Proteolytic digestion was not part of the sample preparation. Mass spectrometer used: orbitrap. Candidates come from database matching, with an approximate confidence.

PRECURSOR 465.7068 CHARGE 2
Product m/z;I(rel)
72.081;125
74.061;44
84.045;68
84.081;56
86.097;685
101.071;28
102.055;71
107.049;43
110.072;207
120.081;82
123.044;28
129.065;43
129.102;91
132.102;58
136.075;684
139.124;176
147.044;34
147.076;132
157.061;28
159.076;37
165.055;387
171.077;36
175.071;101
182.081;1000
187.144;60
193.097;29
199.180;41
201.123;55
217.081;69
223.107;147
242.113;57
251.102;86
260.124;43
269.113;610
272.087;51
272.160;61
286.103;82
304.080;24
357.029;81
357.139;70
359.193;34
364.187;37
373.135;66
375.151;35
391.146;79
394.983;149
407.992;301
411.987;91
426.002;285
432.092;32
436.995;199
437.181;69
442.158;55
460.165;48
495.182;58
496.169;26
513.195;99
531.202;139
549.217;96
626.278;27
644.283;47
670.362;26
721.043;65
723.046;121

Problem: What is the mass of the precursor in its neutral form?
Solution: In daltons, 929.399, from (m/z − 1.00728) × 2.

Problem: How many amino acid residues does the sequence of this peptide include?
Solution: 9 residues long.

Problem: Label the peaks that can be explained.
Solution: immonium T (74.061), immonium L/I (86.097), immonium Y (136.075), a2 (147.076), b2-H2O (157.061), int. SA (159.076), b2 (175.071), y1 (182.081), int. LS (201.123), int. DT (217.081), int. TSA-H2O (242.113), y2-H2O (251.102), int. TSA (260.124), y2 (269.113), b3-H2O (272.087), int. SAL (272.160), int. SALS (359.193), y3-H2O (364.187), b4-H2O (373.135), int. DTSA (375.151), b4 (391.146), b5-H2O (460.165), b6-H2O (531.202), b6 (549.217), b7-H2O (644.283)

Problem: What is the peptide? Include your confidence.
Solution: SSDTSALSY (very strong)

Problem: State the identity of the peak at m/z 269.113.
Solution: The ion y2 gives the peak at m/z 269.113; it corresponds to the last 2 residues (SY), charge 1+.

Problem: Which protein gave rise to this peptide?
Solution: C-Jun-amino-terminal kinase-interacting protein 1 (MAPK8IP1, Q9UQF2), residues 368 to 376.